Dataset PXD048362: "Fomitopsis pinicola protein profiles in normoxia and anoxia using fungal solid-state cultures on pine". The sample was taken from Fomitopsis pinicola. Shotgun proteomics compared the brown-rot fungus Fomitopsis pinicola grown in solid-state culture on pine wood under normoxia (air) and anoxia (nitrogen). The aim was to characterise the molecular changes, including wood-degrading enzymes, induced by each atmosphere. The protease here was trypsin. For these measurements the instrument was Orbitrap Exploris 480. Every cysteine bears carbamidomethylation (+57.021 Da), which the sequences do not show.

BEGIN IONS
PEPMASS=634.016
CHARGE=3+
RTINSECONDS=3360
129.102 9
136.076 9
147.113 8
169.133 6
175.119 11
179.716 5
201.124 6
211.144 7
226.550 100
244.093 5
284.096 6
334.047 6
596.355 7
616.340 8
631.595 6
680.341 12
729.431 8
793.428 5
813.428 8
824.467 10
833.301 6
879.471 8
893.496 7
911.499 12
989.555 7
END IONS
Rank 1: RPSAAILDSPVIGM[Oxidation]TSIR - 90%
Modifications: oxidation on M14
Chemical formula: C81H142N24O26S
Calculated mass: 1899.0248 Da
Explained intensity: 31%
Bonds covered: 6 of 17
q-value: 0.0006
Source protein: NAD binding dehydrogenase (FOMPIDRAFT_1021223, S8ETQ8)
Precursor neutral mass: 1899.026 Da
Residues the ladder does not order: R1-I6, L7-D8, P10-V11, G13-I17
What each peak is:
y1	175.119
b6	596.355
y6-64	616.340
y6	680.341
y7-64	729.431
y7	793.428
b8	824.467
b9-18	893.496
b9	911.499
y9	989.555